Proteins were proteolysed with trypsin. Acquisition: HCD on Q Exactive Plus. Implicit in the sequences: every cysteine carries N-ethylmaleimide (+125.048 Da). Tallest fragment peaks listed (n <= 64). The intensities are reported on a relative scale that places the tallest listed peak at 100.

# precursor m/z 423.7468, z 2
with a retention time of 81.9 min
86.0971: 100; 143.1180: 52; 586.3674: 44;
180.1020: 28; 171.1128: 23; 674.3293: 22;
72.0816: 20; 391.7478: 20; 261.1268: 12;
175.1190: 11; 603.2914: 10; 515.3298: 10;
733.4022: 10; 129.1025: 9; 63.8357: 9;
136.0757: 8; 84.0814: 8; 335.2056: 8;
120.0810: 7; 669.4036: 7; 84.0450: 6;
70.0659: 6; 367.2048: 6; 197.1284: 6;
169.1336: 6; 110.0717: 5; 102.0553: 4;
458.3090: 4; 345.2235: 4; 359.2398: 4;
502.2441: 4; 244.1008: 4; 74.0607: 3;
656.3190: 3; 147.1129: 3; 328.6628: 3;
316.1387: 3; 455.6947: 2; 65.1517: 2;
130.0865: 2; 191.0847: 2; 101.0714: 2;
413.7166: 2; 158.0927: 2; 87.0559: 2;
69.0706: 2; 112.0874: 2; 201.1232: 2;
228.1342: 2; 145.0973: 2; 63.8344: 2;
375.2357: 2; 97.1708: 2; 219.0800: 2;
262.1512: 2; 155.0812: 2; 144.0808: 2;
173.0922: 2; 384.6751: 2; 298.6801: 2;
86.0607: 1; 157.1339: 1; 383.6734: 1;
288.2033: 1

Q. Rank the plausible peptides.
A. IM(ox)AGLGIR 0.99

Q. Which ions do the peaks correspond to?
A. immonium L/I (86.10), y(6) (586.37), prec-CH4SO^2 (391.75), b(2) (261.13), y(1) (175.12), y(5) (515.33), y(7) (733.40), y(7)-CH4SO^2 (335.21), y(7)-CH4SO (669.40), y(7)^2 (367.20), b(2)-CH4SO (197.13), y(4) (458.31), y(3) (345.22), y(1)-NH3 (158.09), immonium R-NH3 (112.09), internal GLG (228.13), y(2) (288.20)

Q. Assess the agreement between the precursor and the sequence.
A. The calculated value is m/z 423.7469, and the resulting error is -0.3 ppm.

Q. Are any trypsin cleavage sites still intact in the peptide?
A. There are none.